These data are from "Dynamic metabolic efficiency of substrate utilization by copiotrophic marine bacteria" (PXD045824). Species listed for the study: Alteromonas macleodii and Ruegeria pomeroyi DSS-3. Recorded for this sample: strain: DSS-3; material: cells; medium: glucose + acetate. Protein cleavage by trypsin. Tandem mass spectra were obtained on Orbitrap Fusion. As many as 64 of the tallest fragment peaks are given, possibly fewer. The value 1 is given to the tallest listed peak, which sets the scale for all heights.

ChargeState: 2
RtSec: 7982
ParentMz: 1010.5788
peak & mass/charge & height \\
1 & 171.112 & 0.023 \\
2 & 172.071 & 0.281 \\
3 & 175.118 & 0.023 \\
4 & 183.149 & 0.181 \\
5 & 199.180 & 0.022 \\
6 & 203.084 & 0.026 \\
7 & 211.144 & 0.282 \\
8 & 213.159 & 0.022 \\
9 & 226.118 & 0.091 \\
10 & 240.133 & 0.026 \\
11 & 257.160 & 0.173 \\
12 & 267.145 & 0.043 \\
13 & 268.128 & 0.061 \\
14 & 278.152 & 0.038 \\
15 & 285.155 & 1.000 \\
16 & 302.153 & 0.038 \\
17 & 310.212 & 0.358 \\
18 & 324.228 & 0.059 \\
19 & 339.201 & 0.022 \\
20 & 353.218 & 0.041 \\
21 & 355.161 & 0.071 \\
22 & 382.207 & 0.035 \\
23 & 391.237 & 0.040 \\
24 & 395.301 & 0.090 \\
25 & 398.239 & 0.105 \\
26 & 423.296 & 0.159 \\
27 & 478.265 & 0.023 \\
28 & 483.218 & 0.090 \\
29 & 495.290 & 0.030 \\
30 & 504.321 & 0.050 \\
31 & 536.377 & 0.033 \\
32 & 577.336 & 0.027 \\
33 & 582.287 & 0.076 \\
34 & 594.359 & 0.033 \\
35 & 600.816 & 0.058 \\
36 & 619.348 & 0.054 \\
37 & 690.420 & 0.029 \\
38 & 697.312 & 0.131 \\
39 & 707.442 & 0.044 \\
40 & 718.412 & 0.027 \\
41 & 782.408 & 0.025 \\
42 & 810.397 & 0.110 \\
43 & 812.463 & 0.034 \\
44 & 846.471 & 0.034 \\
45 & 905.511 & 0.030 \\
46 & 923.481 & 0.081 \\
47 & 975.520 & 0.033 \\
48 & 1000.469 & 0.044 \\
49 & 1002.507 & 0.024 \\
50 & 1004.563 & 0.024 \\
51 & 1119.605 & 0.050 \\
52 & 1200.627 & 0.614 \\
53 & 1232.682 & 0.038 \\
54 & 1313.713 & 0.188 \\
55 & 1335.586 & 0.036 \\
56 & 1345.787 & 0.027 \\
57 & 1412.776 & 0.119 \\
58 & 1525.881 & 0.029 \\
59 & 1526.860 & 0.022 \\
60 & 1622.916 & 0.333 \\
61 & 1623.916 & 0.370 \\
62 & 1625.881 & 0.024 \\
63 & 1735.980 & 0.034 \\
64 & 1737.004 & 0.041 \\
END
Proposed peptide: NGILPIVLPQEQVDILMK
Match confidence: 65%
Could also be: NGILPIVLPQEQVDLLMK (35%)
The I/L forms fit the peaks equally well.
Precursor neutral mass: 2019.143 Da
Assigned peaks under the best match: b3 (285.155) | y10 (1200.627) | y14 iso1 (1623.916) | int PIV (310.212) | y14 (1622.916) | int LP (211.144) | b2 (172.071) | y11 (1313.713) | int LP-CO (183.149) | a3 (257.160) | int LPIV (423.296) | int PQEQVD (697.312) | y12 (1412.776) | b4 (398.239) | int PQ (226.118) | int PQEQ (483.218) | int PQEQV (582.287) | int PQE (355.161) | b3-NH3 (268.128) | int ILP (324.228) | y10^2 (600.816) | y5 (619.348) | y4 (504.321) | b7 (707.442) | b3-H2O (267.145) | y3 (391.237) | y2 (278.152) | y7 (846.471) | y8 (975.520) | b5 (495.290) | b7-NH3 (690.420) | y6 (718.412) | int GI (171.112) | b5-NH3 (478.265) | int IV (213.159) | int LPQ (339.201)